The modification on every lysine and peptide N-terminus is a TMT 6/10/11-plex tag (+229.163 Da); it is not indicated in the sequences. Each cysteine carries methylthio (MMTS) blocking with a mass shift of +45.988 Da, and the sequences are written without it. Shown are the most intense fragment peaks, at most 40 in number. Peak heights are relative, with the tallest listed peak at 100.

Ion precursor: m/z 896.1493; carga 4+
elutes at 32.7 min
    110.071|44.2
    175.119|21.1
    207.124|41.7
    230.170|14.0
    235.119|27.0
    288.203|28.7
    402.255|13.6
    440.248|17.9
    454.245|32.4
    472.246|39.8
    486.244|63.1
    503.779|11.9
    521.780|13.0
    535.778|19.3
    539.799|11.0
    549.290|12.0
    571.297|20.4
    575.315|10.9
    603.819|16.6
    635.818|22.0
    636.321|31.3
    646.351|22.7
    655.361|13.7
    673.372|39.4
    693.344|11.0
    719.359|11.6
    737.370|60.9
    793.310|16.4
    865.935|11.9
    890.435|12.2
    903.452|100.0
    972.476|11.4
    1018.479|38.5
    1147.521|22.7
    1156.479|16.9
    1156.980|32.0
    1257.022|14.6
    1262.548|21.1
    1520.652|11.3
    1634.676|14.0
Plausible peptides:
* TAM[Oxidation]STPHVAEPAENEHDEQDEN[Deamidated]GAEASAELR	99%
Modified residues: oxidation on M3 and deamidation on N22
Elemental formula: C142[13C]4H226N41[15N]O61S
Bonds covered: 17 of 30
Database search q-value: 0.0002
Residues whose order the peaks leave open: T1-A2, P6-H7, P11-H16, D17-Q19, G23-E25, S27-E29
Peak identities: 175.119 [y1], 288.203 [y2], 575.315 [y5], 646.351 [y6], 903.452 [y9], 1018.479 [y10], 1147.521 [y11], 1262.548 [y12], 1634.676 [y15], 1156.479 [y21^2], 402.255 [b2], 549.290 [b3], 636.321 [b4], 737.370 [b5], 486.244 [b7^2], 535.778 [b8^2], 571.297 [b9^2], 635.818 [b10^2], 673.372 [b5-CH4SO], 719.359 [b5-H2O], 207.124 [PH-CO internal], 235.119 [PH internal], 110.071 [Imm-H], 230.170 [cleaved tag], 1156.980 [y21^2 M+1]

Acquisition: Species of origin: Mus musculus. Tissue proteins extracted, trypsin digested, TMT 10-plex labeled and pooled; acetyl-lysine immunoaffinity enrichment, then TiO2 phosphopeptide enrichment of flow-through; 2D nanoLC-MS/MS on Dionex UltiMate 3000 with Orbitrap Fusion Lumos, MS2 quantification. Recorded for this sample: strain: C57BL/6J; material: quadriceps muscle; extract: TiO2 phosphopeptide enrichment (acetyl-lysine flow-through); sex: female; mixed groups: young, aged, aged + Corylin, pooled reference. The enzyme used for digestion was trypsin. Data acquired on Orbitrap Fusion Lumos.